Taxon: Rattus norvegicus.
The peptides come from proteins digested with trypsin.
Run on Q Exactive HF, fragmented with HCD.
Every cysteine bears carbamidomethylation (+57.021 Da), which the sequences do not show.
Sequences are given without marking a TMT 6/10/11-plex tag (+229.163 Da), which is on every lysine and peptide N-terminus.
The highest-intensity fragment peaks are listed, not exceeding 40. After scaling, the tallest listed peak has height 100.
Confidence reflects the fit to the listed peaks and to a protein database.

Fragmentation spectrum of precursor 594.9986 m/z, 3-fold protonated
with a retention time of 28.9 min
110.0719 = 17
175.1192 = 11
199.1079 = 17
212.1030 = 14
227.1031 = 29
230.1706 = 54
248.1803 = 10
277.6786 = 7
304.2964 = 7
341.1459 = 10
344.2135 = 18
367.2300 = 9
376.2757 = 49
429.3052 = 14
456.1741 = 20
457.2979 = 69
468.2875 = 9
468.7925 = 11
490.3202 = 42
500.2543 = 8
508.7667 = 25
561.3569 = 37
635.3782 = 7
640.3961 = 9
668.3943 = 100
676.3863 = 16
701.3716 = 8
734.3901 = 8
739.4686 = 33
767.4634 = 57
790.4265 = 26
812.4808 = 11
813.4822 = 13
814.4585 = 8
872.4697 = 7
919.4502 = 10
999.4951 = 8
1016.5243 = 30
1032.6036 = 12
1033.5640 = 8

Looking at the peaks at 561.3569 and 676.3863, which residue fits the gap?
For a gap of 115.0294, the match is aspartate (D), with residue mass 115.0269.

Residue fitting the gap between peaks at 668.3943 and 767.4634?
A residue mass of 99.0684, that of valine (V), matches the observed gap of 99.0691.

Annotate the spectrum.
376.2757 is y1; 490.3202 is y2; 561.3569 is y3; 676.3863 is y4; 790.4265 is y5; 1016.5243 is y7; 508.7667 is y7 2+; 344.2135 is b1; 457.2979 is b2; 668.3943 is b4; 767.4634 is b5; 999.4951 is y7-NH3; 500.2543 is y7-NH3 2+; 429.3052 is a2; 640.3961 is a4; 739.4686 is a5; 199.1079 is int PE-CO; 212.1030 is int PN; 227.1031 is int PE; 341.1459 is int PEN; 456.1741 is int PEND; 230.1706 is cleaved tag

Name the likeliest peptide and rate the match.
{"NIPNVPENDANK": "99%"}

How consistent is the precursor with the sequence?
Compared with the calculated m/z (594.9965), the error amounts to +3.5 ppm.

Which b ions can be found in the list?
b1, b2, b4 and b5.

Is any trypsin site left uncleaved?
None.

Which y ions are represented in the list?
y1, y2, y3, y4, y5 and y7.